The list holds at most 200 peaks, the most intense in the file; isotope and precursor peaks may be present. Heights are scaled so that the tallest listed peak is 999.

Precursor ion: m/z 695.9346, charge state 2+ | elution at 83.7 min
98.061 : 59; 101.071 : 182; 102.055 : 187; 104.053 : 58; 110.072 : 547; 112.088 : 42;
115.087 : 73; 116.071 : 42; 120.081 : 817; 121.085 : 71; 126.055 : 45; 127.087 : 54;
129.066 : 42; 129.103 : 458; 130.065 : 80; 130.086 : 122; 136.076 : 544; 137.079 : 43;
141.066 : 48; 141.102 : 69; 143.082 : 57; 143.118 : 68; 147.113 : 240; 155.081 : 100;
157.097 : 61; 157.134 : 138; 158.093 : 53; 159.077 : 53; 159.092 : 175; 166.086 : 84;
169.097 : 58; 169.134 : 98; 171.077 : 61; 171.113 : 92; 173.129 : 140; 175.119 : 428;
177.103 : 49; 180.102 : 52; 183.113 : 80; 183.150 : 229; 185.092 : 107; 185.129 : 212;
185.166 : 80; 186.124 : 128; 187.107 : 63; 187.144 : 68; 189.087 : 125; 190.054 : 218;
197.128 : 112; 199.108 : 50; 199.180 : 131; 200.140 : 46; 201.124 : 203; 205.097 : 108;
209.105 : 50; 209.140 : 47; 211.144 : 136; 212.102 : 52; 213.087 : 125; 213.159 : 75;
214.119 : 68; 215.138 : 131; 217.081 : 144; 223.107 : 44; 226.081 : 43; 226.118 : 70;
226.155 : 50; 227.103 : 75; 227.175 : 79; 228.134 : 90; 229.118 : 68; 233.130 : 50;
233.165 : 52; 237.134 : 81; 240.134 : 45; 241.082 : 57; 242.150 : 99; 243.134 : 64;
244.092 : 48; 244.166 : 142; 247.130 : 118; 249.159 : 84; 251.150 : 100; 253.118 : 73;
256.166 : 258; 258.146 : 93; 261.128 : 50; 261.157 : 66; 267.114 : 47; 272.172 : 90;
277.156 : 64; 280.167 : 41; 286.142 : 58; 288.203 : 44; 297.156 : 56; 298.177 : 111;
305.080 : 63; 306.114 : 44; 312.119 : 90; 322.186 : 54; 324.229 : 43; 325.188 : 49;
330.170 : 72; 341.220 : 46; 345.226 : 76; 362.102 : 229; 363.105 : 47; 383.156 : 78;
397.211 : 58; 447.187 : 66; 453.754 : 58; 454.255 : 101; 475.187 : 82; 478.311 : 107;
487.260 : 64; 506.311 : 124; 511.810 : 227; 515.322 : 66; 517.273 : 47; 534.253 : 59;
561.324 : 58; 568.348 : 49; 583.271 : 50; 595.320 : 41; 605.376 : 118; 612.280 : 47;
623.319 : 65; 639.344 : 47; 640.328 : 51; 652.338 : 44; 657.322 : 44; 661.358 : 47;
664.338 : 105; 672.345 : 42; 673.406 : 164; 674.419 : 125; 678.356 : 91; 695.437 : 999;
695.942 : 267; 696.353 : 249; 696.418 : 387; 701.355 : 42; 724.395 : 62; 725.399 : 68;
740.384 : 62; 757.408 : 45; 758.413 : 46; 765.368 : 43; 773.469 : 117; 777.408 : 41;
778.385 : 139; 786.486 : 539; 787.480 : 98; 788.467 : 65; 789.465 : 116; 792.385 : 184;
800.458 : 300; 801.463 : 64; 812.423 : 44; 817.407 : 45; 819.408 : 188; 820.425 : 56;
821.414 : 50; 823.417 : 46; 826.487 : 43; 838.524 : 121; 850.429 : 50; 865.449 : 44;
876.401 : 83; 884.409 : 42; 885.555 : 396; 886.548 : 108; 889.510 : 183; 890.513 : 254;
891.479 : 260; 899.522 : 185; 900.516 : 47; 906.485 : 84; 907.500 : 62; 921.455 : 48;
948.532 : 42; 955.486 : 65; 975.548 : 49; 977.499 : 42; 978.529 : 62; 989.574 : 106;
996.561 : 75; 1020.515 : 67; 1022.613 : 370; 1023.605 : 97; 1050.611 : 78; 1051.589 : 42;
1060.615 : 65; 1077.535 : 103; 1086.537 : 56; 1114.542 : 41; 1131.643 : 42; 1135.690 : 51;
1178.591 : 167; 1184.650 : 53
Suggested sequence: ALALHVLAQVISR, 0.99
PTMs: none | Elemental formula: C63H111N19O16 | Monoisotopic mass: 1389.8456 Da | Matched intensity: 19% | Backbone bonds with an ion: 7 of 12 | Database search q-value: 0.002 | Organism: Homo sapiens | Stretches of unproven order: A1-L2, A8-S12
Labelled peaks:
y1: 175.119
y6: 673.406
y7: 786.486
y8: 885.555
y9: 1022.613
y9^2: 511.810
y10: 1135.690
y10^2: 568.348
b2: 185.129
b3: 256.166
b5: 506.311
b6: 605.376
y1-NH3: 158.093
a2: 157.134
a5: 478.311
internal ALH: 322.186
internal QVI: 341.220
immonium Q: 101.071
immonium H: 110.072
immonium R-NH3: 112.088

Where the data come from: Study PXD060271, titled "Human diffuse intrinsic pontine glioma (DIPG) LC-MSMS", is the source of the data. Source organism: Homo sapiens. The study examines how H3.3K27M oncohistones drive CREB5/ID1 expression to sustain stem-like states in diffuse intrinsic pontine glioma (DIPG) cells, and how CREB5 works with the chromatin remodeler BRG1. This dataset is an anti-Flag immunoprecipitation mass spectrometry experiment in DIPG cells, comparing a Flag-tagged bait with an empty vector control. Whole cell lysates pulled down with anti-Flag affinity gel; eluates run on SDS-PAGE, Coomassie-stained, all bands excised and in-gel digested; LC-MS/MS on Q Exactive HF; proteins searched against human UniProt at 1% FDR. Sample conditions: material: cells; extract: anti-Flag immunoprecipitation. Digest: trypsin. Instrument: Q Exactive HF, HCD.